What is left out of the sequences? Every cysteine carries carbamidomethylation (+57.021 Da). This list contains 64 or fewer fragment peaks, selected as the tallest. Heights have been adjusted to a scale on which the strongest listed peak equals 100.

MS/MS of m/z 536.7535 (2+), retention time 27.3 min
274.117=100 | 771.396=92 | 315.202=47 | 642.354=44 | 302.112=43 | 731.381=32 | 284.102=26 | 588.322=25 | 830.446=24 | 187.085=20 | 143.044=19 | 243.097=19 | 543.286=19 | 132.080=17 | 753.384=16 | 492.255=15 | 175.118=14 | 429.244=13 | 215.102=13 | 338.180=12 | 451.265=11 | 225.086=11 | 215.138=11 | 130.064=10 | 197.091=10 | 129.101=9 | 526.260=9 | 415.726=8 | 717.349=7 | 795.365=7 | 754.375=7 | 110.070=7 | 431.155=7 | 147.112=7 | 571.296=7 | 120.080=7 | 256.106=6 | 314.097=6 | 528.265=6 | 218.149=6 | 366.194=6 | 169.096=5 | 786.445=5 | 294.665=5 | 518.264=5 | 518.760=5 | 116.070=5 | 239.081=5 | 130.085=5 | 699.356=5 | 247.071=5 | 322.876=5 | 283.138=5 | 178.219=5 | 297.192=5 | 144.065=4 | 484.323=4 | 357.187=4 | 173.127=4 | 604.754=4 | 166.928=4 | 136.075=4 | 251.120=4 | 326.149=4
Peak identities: [(274.117, "a2"), (771.396, "y7"), (315.202, "y3"), (642.354, "y6"), (302.112, "b2"), (284.102, "b2-18"), (543.286, "y5"), (753.384, "y7-18"), (429.244, "y4"), (129.101, "y1-18"), (526.260, "y5-17"), (754.375, "y7-17"), (431.155, "b3"), (147.112, "y1"), (218.149, "y2"), (169.096, "int. PA"), (130.085, "y1-17"), (283.138, "int. NPA"), (297.192, "y3-18")]
Peptide matches:
1. DWEVNNPAK, probability 99%
Calculated monoisotopic mass: 1071.4985 Da
Precursor error: -5.7 ppm
Matched intensity: 53%
Taxon: Flavobacterium johnsoniae
Precursor neutral mass: 1071.492 Da

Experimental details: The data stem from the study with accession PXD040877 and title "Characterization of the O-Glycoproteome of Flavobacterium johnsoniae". The sample was prepared from Flavobacterium johnsoniae UW101. Enzyme: trypsin. Instrument of acquisition: Orbitrap Fusion Lumos.